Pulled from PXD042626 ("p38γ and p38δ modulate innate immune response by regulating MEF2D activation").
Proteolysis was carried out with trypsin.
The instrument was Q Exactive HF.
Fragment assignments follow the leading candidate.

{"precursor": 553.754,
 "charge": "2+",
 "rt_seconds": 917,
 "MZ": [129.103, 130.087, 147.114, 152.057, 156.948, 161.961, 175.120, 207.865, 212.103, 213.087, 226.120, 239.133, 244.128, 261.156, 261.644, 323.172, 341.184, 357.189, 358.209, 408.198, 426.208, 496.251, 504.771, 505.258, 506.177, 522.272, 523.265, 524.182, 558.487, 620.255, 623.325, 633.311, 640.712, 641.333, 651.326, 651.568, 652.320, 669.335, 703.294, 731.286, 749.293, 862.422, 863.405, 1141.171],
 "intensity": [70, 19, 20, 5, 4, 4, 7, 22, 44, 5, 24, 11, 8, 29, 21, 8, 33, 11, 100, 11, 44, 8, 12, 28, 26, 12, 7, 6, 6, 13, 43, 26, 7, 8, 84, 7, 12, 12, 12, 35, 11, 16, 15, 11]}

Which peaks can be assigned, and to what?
{"147.114": "y_1 +K", "261.156": "y_2 +N", "358.209": "y_3 +P", "357.189": "b_3 +EAR", "524.182": "b_4 +S(+79.97)", "749.293": "b_6 +PQ", "129.103": "y_1-H2O", "130.087": "y_1-NH3", "244.128": "y_2-NH3", "341.184": "y_3-NH3", "426.208": "b_4-H3PO4", "506.177": "b_4-H2O", "523.265": "b_5-H3PO4", "651.326": "b_6-H3PO4", "731.286": "b_6-H2O", "862.422": "b_8-H3PO4", "504.771": "precursor-H3PO4^2+", "212.103": "internal PN", "226.120": "internal PQ", "323.172": "internal PQP"}

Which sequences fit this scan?
#1 EARS(+79.97)PQPNK (confidence 99%)

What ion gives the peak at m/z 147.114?
m/z 147.114, ion y_1, the last residue (K), charge 1+.

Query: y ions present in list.
y1, y2 and y3.